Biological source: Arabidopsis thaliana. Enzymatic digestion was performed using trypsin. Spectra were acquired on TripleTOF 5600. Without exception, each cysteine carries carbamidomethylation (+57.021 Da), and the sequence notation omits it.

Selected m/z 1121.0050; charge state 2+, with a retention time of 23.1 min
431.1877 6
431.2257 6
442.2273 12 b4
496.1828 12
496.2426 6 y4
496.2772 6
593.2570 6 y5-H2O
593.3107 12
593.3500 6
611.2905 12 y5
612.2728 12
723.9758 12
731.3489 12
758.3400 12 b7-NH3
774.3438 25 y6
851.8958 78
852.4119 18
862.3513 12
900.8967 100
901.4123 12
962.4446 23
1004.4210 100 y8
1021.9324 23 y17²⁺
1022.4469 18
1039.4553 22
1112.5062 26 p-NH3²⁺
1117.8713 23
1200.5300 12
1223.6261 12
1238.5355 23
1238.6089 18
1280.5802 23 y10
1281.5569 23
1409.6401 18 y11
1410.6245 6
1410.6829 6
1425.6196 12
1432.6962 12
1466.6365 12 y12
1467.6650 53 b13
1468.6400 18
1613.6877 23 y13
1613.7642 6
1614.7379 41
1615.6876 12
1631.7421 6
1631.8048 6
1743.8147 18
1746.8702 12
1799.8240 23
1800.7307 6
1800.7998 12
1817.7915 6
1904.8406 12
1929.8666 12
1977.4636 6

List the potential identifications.
VVNEGEFGEYITEYDASYR (near certain)

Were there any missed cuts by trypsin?
No missed sites.

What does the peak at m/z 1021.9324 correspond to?
The ion y17²⁺ gives the peak at m/z 1021.9324; it corresponds to the last 17 residues (NEGEFGEYITEYDASYR), charge 2+.